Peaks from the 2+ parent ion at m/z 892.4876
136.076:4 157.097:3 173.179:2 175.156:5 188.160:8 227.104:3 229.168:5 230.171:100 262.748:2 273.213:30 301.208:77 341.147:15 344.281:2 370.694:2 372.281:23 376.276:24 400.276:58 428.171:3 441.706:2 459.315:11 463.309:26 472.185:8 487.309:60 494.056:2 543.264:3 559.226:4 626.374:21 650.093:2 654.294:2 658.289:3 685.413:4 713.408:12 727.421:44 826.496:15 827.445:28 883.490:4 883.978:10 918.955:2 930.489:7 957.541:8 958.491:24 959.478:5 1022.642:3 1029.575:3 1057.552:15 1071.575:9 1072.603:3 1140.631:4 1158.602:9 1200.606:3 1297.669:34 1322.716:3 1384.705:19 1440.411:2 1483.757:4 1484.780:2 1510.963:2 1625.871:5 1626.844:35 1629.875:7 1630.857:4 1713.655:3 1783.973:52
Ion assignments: {"y1": 376.276, "y2": 463.309, "y3": 626.374, "y4": 727.421, "y5": 826.496, "y6": 957.541, "y7": 1071.575, "y8": 1200.606, "y9": 1297.669, "y10": 1384.705, "y11": 1483.757, "b1": 301.208, "b2": 400.276, "b3": 487.309, "b5": 713.408, "b6": 827.445, "b7": 958.491, "b8": 1057.552, "b9": 1158.602, "a1": 273.213, "a2": 372.281, "a3": 459.315, "a5": 685.413, "a7": 930.489, "parent-H2O(2+)": 883.490, "parent-NH3(2+)": 883.978, "parent": 1783.973, "PE internal": 227.104, "PEN internal": 341.147, "PENM internal": 472.185, "imm Y": 136.076, "tag ion": 230.171}
Top candidate: [TMT6plex]-AVSPENMVTYSK[TMT6plex], 99%
Chemical formula: C73[13C]8H132N16[15N]2O24S
Monoisotopic mass: 1782.9592 Da
Error: +0.8 ppm
Intensity explained: 85%
Bond coverage: 11 of 11
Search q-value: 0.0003
From protein: OX-2 membrane glycoprotein (Cd200, O54901)
Organism: Mus musculus
Measured neutral mass: 1782.961 Da

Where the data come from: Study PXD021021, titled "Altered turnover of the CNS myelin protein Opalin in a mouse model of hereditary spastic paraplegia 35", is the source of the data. Derived from Mus musculus. Experimental condition: material: brain myelin; mixed conditions: wild type and FA2H knockout at 6, 13 and 17 months. For digestion, trypsin was used. Acquisition was done on LTQ Orbitrap Velos. Processing: isotope clusters collapsed and converted to charge 1; other peaks left as measured.